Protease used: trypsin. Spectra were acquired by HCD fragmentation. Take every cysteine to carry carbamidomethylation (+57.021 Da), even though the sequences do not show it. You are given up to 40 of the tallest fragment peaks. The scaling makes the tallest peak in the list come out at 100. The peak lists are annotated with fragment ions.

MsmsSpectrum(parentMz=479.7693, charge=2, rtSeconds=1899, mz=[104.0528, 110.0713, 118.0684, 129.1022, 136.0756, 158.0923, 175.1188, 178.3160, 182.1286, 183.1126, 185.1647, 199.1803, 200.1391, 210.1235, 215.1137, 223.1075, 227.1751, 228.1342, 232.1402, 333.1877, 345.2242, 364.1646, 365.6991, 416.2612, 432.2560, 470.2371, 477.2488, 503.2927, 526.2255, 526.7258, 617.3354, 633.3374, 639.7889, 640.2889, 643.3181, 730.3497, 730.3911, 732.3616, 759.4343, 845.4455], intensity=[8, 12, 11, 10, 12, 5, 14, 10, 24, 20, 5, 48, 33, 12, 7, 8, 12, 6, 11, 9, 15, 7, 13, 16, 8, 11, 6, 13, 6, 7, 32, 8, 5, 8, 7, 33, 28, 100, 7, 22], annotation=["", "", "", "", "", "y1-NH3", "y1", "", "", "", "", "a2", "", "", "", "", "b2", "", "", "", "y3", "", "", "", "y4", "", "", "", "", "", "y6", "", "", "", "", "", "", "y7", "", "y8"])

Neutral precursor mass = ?
In daltons, 957.524, from (m/z − 1.00728) × 2.

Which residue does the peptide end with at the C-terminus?
Arginine, written R.

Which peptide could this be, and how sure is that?
LLDGQSGIR 0.99

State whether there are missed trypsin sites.
Missed sites: 0.

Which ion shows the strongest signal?
The signal at m/z 732.3616 is annotated y7: the last 7 residues (DGQSGIR), charge 1+.

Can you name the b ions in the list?
b2.

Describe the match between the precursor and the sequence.
Computed m/z 479.7694, giving -0.3 ppm error.